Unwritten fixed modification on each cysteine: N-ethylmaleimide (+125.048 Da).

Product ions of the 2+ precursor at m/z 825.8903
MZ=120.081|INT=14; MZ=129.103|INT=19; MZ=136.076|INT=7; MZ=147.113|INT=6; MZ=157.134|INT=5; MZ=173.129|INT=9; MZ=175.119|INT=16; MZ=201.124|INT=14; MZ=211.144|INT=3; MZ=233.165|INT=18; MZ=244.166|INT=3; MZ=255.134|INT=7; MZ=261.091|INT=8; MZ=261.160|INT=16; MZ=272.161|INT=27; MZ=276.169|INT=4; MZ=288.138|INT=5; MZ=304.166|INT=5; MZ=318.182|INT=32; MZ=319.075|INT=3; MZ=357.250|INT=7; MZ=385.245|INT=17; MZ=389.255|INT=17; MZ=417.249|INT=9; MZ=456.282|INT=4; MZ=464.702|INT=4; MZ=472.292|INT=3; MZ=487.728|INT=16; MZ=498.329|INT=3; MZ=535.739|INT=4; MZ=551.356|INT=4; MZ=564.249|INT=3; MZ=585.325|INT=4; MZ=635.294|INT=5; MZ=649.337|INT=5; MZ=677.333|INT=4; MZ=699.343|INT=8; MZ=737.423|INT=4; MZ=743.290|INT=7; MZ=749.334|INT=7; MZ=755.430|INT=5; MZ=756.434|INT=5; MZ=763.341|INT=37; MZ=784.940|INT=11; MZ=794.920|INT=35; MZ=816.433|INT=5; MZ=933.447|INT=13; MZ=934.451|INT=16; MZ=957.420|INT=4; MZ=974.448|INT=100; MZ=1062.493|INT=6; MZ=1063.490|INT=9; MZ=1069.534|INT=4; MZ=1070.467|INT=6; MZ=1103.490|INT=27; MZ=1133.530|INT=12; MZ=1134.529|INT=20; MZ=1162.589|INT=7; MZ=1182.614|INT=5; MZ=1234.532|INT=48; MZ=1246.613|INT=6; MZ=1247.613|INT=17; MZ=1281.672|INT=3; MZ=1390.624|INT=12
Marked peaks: y_1 +R 175.119 | y_5 635.294 | y_6 +N 749.334 | y_8 +PQ 974.448 | y_8++ 487.728 | y_9 +E 1103.490 | y_10 +M 1234.532 | y_12 +GV 1390.624 | b_2 +LF 261.160 | b_3 +G 318.182 | b_4 +V 417.249 | b_6 +ME 677.333 | y_8-NH3 957.420 | a_2 233.165 | a_4 389.255 | a_6 649.337 | ME internal 261.091 | GVM internal 288.138 | FGV internal 304.166 | immonium F 120.081
Putative IDs: {"LFGVMEPQNSNQMR": "99%"}
PTMs: none
Theoretical neutral mass: 1649.7654 Da
Mass error: +0.4 ppm
Neutral mass: 1649.766 Da
Order not shown by the fragments: L1-F2, P7-Q8, S10-M13

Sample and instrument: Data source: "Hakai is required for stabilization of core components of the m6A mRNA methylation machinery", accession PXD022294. Source species: Drosophila melanogaster. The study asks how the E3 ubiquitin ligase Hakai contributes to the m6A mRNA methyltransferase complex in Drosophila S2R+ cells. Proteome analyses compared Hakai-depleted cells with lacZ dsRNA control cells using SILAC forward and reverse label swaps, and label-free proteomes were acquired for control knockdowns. The sample: strain: S2R+; material: cells; genotype: control knockdown (lacZ dsRNA). The sample was digested using trypsin. The instrument in this experiment was Q Exactive Plus; ions were fragmented by HCD.